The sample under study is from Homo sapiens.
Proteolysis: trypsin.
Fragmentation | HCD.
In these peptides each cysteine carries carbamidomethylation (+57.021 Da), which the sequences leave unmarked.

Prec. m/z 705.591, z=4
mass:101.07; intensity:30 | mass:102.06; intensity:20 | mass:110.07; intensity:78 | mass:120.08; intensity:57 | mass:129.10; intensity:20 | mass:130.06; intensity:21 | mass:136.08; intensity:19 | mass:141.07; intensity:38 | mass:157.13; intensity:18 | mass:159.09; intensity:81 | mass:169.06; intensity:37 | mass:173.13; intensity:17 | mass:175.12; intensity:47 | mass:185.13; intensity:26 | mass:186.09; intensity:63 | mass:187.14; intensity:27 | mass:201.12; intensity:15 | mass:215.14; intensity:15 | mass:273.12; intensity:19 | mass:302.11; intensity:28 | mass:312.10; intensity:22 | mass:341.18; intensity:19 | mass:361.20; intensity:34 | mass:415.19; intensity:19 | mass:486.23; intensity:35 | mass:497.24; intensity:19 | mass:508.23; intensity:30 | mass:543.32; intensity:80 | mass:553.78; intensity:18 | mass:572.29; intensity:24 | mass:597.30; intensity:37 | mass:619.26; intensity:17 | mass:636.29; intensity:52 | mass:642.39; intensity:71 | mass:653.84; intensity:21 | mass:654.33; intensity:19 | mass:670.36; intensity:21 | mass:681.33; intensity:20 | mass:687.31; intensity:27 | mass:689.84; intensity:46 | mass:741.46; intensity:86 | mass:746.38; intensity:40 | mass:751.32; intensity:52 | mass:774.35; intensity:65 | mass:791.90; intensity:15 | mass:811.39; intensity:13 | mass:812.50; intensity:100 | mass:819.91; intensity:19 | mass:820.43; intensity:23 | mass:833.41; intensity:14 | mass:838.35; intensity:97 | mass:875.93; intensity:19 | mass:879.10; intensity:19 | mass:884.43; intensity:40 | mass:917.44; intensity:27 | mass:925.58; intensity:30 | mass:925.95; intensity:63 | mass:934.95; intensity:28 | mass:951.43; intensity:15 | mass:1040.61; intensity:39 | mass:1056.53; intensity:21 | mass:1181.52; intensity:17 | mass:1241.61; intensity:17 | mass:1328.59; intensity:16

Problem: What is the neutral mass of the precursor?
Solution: It is 2818.335 Da, since (m/z − 1.00728) × 4 gives that value.

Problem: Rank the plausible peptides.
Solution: ANSIQLREEAEHLFETLSDQM[+15.9949]WR
P(correct): 99%

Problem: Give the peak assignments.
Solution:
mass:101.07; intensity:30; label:immonium Q | mass:102.06; intensity:20; label:immonium E | mass:110.07; intensity:78; label:immonium H | mass:120.08; intensity:57; label:immonium F | mass:129.10; intensity:20; label:none | mass:130.06; intensity:21; label:none | mass:136.08; intensity:19; label:none | mass:141.07; intensity:38; label:none | mass:157.13; intensity:18; label:none | mass:159.09; intensity:81; label:immonium W | mass:169.06; intensity:37; label:b2-NH3 | mass:173.13; intensity:17; label:internal-SI-CO | mass:175.12; intensity:47; label:y1 | mass:185.13; intensity:26; label:none | mass:186.09; intensity:63; label:b2 | mass:187.14; intensity:27; label:internal-TL-CO | mass:201.12; intensity:15; label:internal-SI | mass:215.14; intensity:15; label:internal-TL | mass:273.12; intensity:19; label:b3 | mass:302.11; intensity:28; label:none | mass:312.10; intensity:22; label:none | mass:341.18; intensity:19; label:none | mass:361.20; intensity:34; label:y2 | mass:415.19; intensity:19; label:internal-REE | mass:486.23; intensity:35; label:none | mass:497.24; intensity:19; label:none | mass:508.23; intensity:30; label:y3 | mass:543.32; intensity:80; label:none | mass:553.78; intensity:18; label:none | mass:572.29; intensity:24; label:y4-CH4SO | mass:597.30; intensity:37; label:none | mass:619.26; intensity:17; label:y4-NH3 | mass:636.29; intensity:52; label:y4 | mass:642.39; intensity:71; label:none | mass:653.84; intensity:21; label:none | mass:654.33; intensity:19; label:none | mass:670.36; intensity:21; label:none | mass:681.33; intensity:20; label:b12-NH3 2+ | mass:687.31; intensity:27; label:none | mass:689.84; intensity:46; label:b12 2+ | mass:741.46; intensity:86; label:none | mass:746.38; intensity:40; label:b13 2+ | mass:751.32; intensity:52; label:y5 | mass:774.35; intensity:65; label:y6-CH4SO | mass:791.90; intensity:15; label:none | mass:811.39; intensity:13; label:none | mass:812.50; intensity:100; label:none | mass:819.91; intensity:19; label:b14 2+ | mass:820.43; intensity:23; label:none | mass:833.41; intensity:14; label:none | mass:838.35; intensity:97; label:y6 | mass:875.93; intensity:19; label:b15-NH3 2+ | mass:879.10; intensity:19; label:none | mass:884.43; intensity:40; label:b15 2+ | mass:917.44; intensity:27; label:none | mass:925.58; intensity:30; label:none | mass:925.95; intensity:63; label:b16-H2O 2+ | mass:934.95; intensity:28; label:b16 2+ | mass:951.43; intensity:15; label:y7 | mass:1040.61; intensity:39; label:none | mass:1056.53; intensity:21; label:none | mass:1181.52; intensity:17; label:y9 | mass:1241.61; intensity:17; label:b11 | mass:1328.59; intensity:16; label:y10

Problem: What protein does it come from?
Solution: Tektin-5 (TEKT5, Q96M29), residues 311 to 333.

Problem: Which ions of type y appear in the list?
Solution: y1, y2, y3, y4, y5, y6, y7, y9 and y10.

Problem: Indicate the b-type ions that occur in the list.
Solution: b2, b3, b11, b12, b13, b14, b15 and b16.

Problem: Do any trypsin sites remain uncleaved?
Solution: 1 missed, following R7.